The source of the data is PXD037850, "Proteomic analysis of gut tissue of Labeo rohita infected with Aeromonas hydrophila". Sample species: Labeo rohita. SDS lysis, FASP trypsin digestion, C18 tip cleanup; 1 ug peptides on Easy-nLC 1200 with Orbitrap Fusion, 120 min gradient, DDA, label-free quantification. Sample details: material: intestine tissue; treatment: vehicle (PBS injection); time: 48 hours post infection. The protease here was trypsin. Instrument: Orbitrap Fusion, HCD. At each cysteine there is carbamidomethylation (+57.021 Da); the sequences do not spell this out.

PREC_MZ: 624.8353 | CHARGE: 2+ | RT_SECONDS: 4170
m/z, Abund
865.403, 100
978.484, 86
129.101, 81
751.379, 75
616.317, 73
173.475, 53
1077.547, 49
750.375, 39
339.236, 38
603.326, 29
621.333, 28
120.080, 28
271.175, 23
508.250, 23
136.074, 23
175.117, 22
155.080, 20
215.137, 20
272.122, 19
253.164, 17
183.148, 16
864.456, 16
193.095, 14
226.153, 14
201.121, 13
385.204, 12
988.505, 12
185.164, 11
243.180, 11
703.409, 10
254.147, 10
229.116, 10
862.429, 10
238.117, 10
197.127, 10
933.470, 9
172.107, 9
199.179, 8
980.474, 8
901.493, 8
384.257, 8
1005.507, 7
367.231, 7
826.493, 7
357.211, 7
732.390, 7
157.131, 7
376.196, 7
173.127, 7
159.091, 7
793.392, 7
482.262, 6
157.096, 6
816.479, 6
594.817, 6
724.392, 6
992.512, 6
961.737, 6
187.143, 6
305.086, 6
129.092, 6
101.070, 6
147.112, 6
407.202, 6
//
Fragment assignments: 172.107 (b1+); 175.117 (y1+); 187.143 (internal-LT-CO); 197.127 (internal-LT-H2O); 201.121 (internal-LD-CO); 215.137 (internal-LT); 229.116 (internal-LD); 243.180 (a2+); 253.164 (b2-H2O+); 254.147 (b2-NH3+); 271.175 (b2+); 367.231 (b3-NH3+); 384.257 (b3+); 407.202 (y3+); 482.262 (b4-NH3+); 508.250 (y4+); 603.326 (y5-H2O+); 616.317 (precursor-NH3++); 621.333 (y5+); 750.375 (y6+); 865.403 (y7+); 978.484 (y8+); 1077.547 (y9+)
Best candidate: [Carbamyl]-KVLDELTMTR (good)
Modified residues: carbamylation on the N-terminus; Elemental formula: C52H93N15O18S; Monoisotopic mass: 1247.6544 Da; Precursor error: +1.3 ppm; Matched intensity: 49%; Order not fixed by the main ion series: M8-T9